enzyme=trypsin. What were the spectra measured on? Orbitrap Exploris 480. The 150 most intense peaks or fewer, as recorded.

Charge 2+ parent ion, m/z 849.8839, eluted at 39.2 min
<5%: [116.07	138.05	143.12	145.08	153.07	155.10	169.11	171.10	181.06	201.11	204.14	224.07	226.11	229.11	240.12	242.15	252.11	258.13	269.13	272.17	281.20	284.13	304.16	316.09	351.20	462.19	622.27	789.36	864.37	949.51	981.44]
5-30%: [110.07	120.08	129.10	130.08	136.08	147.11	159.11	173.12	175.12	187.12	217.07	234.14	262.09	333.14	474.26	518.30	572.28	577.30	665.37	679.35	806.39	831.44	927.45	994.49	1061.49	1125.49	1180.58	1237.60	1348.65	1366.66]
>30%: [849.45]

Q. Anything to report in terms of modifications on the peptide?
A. Yes, namely oxidation on M1.

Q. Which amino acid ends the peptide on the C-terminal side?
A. Lysine, written K.

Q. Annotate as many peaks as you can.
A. y1 = 147.11 | y2 = 234.14 | y5 = 518.30 | y6 = 665.37 | y9 = 994.49 | y11 = 1180.58 | y12 = 1237.60 | y13 = 1366.66 | b2 = 262.09 | y13-18 = 1348.65 | b3-64 = 269.13 | b3-17 = 316.09 | Imm-F = 120.08

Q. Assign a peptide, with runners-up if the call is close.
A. M(ox)NAEGSVDDVFGQVSK - 0.99